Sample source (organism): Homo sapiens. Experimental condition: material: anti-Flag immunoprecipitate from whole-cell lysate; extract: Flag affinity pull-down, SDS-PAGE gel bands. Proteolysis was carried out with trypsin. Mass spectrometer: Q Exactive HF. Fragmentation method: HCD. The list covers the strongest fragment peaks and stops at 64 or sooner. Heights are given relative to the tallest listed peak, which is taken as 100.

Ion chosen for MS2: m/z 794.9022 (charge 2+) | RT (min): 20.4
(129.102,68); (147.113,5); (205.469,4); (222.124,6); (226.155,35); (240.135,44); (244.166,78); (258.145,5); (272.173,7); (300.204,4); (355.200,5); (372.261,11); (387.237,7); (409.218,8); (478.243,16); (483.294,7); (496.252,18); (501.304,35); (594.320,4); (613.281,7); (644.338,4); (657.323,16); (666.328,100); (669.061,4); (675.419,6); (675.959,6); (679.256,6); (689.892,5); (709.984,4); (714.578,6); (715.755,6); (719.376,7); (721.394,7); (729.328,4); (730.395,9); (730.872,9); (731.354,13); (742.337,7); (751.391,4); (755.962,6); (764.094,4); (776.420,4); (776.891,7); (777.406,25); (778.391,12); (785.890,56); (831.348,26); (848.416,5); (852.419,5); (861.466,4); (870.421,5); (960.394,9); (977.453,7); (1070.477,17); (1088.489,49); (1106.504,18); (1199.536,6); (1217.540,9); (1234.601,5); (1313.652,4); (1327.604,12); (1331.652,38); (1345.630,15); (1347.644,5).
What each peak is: 147.113 -> y1 +K, 244.166 -> y2 +P, 372.261 -> y3 +K, 501.304 -> y4 +E, 719.376 -> y5 +W(diox), 848.416 -> y6 +E, 977.453 -> y7 +E, 1106.504 -> y8 +E, 1234.601 -> y9 +K, 1331.652 -> y10 +P, 666.328 -> y10 2+, 258.145 -> b2 +EK, 355.200 -> b3 +P, 483.294 -> b4 +K, 870.421 -> b7 +EEE, 1088.489 -> b8 +W(diox), 1217.540 -> b9 +E, 1345.630 -> b10 +K, 129.102 -> y1-H2O, 226.155 -> y2-H2O, 657.323 -> y10-H2O 2+, 240.135 -> b2-H2O, 594.320 -> b5-H2O, 852.419 -> b7-H2O, 1070.477 -> b8-H2O, 785.890 -> precursor-H2O 2+, 613.281 -> PKEEE internal, 831.348 -> PKEEEW(diox) internal
Plausible peptides:
* EKPKEEEW(diox)EKPK (probable)
Monoisotopic mass: 1587.7781 Da; Bonds covered: 10 of 11; Species: Homo sapiens; Neutral mass: 1587.790 Da